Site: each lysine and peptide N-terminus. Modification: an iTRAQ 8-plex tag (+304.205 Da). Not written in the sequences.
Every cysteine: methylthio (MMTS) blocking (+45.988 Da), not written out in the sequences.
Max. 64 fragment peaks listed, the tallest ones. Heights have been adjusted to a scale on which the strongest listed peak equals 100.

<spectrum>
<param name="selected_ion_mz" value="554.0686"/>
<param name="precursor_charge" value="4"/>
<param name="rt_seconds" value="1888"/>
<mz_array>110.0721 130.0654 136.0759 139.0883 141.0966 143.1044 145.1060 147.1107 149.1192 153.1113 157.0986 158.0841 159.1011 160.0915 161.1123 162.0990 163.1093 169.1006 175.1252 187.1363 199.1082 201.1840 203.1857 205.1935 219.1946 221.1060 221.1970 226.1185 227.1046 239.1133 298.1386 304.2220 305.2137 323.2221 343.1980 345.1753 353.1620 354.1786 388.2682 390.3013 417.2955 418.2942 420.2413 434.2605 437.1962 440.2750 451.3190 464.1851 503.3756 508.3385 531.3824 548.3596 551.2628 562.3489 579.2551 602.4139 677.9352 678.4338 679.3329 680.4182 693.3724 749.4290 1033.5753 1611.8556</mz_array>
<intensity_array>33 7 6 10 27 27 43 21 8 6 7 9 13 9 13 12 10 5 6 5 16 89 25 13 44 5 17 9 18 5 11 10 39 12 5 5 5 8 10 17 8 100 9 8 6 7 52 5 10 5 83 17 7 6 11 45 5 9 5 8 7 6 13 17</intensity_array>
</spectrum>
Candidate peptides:
  LLAPEAGSHPQQTQK - firm, 99%
Chemical formula: C83[13C]14H161N27[15N]2O29 | Calculated mass: 2212.2425 Da | Explained intensity: 40% | Bonds covered: 7 of 14 | From protein: Torsin-1A-interacting protein 2 (TOR1AIP2, Q8NFQ8) | Location: 181-195 | Species: Homo sapiens | Measured neutral mass: 2212.245 Da | Residues the ladder does not order: P4-E5, A6-H9, P10-Q12, T13-Q14
Assignments:
b1: 418.2942
b2: 531.3824
y1: 451.3190
b3: 602.4139
cleaved tag: 305.2137
imm(H): 110.0721
y12: 1611.8556
a1: 390.3013
y6: 1033.5753
internal APE: 298.1386
a2: 503.3756
y3: 680.4182
y10(2+): 693.3724
y2-NH3: 562.3489

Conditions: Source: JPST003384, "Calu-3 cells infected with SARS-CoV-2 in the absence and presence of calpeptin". Source species: Homo sapiens. The enzyme used for digestion was trypsin. Data acquired on TripleTOF 5600.